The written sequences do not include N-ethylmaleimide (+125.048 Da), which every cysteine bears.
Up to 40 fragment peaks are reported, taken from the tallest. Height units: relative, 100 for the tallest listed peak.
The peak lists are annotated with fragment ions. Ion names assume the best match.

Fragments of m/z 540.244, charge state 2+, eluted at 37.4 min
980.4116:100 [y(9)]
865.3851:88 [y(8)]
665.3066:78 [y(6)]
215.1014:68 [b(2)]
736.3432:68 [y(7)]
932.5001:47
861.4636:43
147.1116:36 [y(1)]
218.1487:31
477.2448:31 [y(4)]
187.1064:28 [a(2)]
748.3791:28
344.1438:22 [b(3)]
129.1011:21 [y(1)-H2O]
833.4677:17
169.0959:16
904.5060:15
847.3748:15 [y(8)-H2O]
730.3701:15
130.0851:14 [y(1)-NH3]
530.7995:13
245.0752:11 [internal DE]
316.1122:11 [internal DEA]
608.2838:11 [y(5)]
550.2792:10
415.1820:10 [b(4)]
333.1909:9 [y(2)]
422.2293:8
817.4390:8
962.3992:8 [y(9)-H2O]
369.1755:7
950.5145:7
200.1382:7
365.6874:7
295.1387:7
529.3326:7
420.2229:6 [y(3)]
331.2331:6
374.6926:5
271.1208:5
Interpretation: VDEAGMGSWK
Estimated confidence: 99%
Close rivals: none found
Formula: C46H70N12O16S | Calculated mass: 1078.4753 Da | Share of listed intensity explained: 67% | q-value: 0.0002 | From protein: Polynucleotide 5'-hydroxyl-kinase GRC3 (CLP1, A0A0K3CKY7) | Protein's organism: Rhodotorula toruloides
Probably mixed in: MRVYPTLAK, charge 2, m/z 539.81; its peaks: 218.1487 y(2), 331.2331 y(3), 529.3326 y(5), 550.2792 b(4), 748.3791 b(6), 861.4636 b(7), 932.5001 b(8)

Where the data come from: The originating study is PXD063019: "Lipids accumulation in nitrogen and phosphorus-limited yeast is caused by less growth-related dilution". The study covers Yarrowia lipolytica and Rhodotorula toruloides. The sample: strain: IFO0880; material: cells; method: label-free data-dependent acquisition, Orbitrap Fusion Lumos. Proteins were digested with trypsin. Spectra were acquired by HCD fragmentation.